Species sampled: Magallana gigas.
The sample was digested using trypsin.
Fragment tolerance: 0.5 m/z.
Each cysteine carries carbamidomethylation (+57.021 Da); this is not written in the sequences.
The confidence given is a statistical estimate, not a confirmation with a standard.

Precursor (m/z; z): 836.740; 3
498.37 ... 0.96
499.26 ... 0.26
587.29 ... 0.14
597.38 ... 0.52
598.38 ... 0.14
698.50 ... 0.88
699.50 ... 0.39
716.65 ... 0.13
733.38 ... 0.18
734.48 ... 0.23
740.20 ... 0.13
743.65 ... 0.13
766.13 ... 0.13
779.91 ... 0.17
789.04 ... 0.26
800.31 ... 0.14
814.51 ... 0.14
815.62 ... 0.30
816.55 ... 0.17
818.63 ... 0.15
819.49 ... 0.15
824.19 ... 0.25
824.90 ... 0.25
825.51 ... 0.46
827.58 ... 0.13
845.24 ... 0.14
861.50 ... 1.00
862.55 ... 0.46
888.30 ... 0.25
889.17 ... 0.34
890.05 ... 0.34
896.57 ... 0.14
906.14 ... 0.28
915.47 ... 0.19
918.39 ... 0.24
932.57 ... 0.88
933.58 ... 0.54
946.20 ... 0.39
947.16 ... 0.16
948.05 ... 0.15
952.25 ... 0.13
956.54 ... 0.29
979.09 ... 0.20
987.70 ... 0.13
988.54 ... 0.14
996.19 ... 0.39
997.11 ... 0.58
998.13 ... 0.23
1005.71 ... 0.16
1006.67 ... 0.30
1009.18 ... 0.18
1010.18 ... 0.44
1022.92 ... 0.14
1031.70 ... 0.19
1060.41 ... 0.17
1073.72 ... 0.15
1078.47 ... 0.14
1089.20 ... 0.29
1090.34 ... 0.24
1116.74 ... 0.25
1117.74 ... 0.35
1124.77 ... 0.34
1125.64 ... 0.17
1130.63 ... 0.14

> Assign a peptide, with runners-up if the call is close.
EMAWSKPGWDECVAYTVPLIR, probability 0.99

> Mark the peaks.
498.37 is y4; 499.26 is y4 isotope; 597.38 is y5; 598.38 is y5 isotope; 698.50 is y6; 699.50 is y6 isotope; 733.38 is b6; 789.04 is b13^2+; 861.50 is y7; 862.55 is y7 isotope; 906.14 is b15^2+; 932.57 is y8; 933.58 is y8 isotope; 956.54 is b16^2+; 996.19 is y17^2+; 997.11 is b17-18^2+; 1031.70 is y9; 1089.20 is y18^2+; 1124.77 is y19^2+

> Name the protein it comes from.
NIPSNAP domain-containing protein (A0A8W8KDJ5), residues 272 to 292; it is shared, with other genes numbering 4.

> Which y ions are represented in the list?
y4, y5, y6, y7, y8, y9, y17, y18 and y19.

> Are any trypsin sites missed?
There are none.

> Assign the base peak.
Assignment for m/z 861.50: y7, i.e. the last 7 residues (YTVPLIR), charge 1+.